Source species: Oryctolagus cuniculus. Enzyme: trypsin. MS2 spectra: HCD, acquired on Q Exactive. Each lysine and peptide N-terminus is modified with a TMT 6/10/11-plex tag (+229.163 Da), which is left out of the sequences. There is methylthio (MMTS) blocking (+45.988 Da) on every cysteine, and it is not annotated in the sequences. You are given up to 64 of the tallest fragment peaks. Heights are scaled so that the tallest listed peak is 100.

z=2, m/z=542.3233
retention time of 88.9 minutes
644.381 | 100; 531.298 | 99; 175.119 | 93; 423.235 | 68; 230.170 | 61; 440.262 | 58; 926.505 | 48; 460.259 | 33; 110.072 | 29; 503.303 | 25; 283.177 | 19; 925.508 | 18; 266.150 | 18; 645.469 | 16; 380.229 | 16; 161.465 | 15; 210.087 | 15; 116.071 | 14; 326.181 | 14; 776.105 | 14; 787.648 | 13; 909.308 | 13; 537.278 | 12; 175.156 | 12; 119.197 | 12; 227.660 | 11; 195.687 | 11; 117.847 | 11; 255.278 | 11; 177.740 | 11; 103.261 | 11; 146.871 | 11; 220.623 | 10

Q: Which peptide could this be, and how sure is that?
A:
- TEALPPAR [highly likely, 90%]

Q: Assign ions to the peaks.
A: 175.119 -> y1+ | 230.170 -> cleaved tag | 266.150 -> int(PPA) | 326.181 -> y3-NH3+ | 423.235 -> y4-NH3+ | 440.262 -> y4+ | 460.259 -> b2+ | 503.303 -> a3+ | 531.298 -> b3+ | 644.381 -> b4+

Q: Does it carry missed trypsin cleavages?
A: No site was missed.

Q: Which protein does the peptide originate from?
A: NADH dehydrogenase [ubiquinone] 1 beta subcomplex subunit 9 (NDUFB9, G1TQG1), residues 181 to 188; number of other genes with the same peptide: 1.